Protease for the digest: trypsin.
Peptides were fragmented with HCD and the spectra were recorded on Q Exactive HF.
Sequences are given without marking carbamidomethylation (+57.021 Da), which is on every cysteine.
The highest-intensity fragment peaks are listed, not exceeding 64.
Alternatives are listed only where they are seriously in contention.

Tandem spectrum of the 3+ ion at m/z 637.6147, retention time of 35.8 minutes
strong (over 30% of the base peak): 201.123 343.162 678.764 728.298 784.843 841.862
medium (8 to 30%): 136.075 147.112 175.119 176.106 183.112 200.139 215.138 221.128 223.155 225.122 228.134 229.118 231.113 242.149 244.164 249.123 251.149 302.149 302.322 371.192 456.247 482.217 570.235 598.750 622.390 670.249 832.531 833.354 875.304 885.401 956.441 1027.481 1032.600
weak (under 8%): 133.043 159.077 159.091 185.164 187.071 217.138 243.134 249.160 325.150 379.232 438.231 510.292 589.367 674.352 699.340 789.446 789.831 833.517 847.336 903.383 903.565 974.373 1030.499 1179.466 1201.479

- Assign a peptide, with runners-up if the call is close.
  {"DLNLVCGPCREDFCR": "confident"}

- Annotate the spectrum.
  133.043 (imm(C(cam))), 175.119 (y1), 200.139 (LN-CO internal), 201.123 (a2), 228.134 (LN internal), 229.118 (b2), 325.150 (b3-H2O), 343.162 (b3), 438.231 (b4-H2O), 456.247 (b4), 482.217 (y3), 570.235 (y8 2+), 598.750 (y9 2+), 670.249 (y10-NH3 2+), 678.764 (y10 2+), 728.298 (y11 2+), 784.843 (y12 2+), 833.354 (y13-NH3 2+), 841.862 (y13 2+), 1179.466 (y9-NH3)

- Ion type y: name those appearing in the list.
  y1, y3, y8, y9, y10, y11, y12 and y13.